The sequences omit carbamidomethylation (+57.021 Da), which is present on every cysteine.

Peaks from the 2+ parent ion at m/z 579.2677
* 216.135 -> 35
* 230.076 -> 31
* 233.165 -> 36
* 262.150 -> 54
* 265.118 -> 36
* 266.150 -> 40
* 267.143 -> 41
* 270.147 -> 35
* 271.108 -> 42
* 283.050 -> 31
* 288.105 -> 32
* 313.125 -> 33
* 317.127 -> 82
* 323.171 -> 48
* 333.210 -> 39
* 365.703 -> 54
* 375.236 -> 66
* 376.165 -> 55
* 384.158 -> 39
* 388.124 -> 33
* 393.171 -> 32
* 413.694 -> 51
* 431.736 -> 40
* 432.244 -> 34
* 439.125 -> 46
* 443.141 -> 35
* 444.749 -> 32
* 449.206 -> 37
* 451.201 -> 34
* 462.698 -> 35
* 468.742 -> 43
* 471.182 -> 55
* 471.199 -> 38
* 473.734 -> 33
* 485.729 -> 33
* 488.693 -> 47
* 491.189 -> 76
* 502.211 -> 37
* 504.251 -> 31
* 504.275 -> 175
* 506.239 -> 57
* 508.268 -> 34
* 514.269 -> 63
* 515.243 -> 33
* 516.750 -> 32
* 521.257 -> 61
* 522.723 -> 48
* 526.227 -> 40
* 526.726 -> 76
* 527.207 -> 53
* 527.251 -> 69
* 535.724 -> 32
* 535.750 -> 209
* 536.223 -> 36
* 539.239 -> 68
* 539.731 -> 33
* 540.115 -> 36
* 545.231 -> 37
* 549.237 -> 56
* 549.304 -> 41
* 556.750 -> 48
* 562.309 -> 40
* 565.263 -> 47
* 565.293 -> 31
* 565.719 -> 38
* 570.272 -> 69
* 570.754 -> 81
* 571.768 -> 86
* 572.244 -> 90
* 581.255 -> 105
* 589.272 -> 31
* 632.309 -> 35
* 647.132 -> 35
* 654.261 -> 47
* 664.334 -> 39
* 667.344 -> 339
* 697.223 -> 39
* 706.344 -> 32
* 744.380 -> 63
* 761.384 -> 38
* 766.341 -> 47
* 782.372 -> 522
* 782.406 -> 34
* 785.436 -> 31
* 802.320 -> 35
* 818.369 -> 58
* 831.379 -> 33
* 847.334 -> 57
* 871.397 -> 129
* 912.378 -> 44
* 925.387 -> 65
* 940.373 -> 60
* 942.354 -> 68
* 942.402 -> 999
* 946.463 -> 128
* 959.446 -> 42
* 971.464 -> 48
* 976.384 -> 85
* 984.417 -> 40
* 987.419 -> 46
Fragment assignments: b2 = 216.135 | y2 = 262.150 | y3 = 375.236 | b3 = 376.165 | y7-H2O²⁺ = 462.698 | b4 = 491.189 | y4 = 504.275 | y8²⁺ = 535.750 | precursor-H2O²⁺ = 570.272 | precursor-NH3²⁺ = 570.754 | b5 = 654.261 | y5 = 667.344 | y6 = 782.372 | y7-NH3 = 925.387 | y7 = 942.402
Call: SKCDYELSR
ID confidence: 99%
Elemental formula: C47H76N14O18S
Error: +2.2 ppm
Intensity explained: 41%
Cleavages seen: 7 of 8
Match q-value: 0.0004
Order taken from the database: S8-R9

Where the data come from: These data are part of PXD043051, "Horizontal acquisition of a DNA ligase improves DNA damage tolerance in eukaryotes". Sample species: Adineta vaga. Experimental condition: material: whole animal soluble protein extract. Digestion enzyme: trypsin. Run on timsTOF Pro.